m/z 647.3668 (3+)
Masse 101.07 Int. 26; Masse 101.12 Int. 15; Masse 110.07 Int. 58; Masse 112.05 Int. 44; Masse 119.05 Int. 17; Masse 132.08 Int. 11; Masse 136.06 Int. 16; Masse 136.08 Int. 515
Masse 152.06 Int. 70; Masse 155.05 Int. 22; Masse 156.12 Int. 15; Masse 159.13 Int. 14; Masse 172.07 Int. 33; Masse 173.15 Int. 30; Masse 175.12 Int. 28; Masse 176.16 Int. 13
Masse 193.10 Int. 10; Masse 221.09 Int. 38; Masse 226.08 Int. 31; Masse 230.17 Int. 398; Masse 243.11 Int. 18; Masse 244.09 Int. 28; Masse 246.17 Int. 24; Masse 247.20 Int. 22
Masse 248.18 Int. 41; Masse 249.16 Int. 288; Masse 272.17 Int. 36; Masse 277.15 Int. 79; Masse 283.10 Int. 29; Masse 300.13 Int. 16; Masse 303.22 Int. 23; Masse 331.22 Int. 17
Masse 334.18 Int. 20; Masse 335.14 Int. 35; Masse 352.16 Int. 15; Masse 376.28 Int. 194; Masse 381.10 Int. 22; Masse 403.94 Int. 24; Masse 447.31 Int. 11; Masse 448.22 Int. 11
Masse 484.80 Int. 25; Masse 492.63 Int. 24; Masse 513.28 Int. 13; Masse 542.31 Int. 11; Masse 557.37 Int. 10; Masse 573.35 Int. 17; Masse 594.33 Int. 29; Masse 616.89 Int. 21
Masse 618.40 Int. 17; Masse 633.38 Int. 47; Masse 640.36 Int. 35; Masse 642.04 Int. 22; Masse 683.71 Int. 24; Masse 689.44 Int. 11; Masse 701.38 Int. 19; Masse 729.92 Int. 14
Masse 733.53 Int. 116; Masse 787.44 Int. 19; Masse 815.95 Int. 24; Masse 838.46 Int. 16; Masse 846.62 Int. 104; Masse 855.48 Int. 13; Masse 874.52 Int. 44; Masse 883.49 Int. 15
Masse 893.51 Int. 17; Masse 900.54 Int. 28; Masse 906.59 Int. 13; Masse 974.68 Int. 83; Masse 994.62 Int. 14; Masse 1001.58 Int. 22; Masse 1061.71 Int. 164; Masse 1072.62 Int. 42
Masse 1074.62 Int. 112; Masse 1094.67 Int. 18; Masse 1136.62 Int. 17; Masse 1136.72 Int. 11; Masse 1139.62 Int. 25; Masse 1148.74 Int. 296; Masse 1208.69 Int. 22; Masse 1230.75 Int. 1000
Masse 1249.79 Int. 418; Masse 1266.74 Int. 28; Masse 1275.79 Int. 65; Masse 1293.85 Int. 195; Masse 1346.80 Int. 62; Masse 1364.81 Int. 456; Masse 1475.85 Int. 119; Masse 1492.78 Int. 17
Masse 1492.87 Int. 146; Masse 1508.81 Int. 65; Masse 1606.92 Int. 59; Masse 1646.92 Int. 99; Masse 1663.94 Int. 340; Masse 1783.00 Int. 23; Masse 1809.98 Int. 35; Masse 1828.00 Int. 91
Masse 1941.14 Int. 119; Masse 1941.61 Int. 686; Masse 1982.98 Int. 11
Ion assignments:
376.28  y1
733.53  y2
846.62  y3
974.68  y4
1061.71  y5
1148.74  y6
1249.79  y7
1364.81  y8
1492.87  y9
1606.92  y10
1663.94  y11
277.15  b2
334.18  b3
448.22  b4
1346.80  y8-H2O
1475.85  y9-NH3
1646.92  y11-NH3
1809.98  y12-NH3
249.16  a2
172.07  internal-GN
193.10  internal-YG-CO
221.09  internal-YG
243.11  internal-NQ
244.09  internal-QD
300.13  internal-GNQ
335.14  internal-YGN
101.07  imm(Q)
136.08  imm(Y)
230.17  cleaved tag
Potential peptides: {"IYGNQDTSSQLK(+229.16)K(+229.16)": 0.99}
Precursor mass error: +0.3 ppm
Matched intensity: 53%
Cleavages seen: 11 of 12
Neutral mass: 1939.079 Da
Residues the ladder does not order: I1-Y2

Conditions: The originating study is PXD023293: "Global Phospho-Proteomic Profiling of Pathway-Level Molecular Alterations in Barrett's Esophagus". The sample is from Homo sapiens. Sample details: material: esophageal biopsy; multiplexed: Barrett's esophagus, paired adjacent normal and non-Barrett's control biopsies. Enzymatic digestion was performed using trypsin. The instrument was Q Exactive HF-X. Peaks come from MaxQuant's processed lists, in which most multiply charged fragments are given as 1+.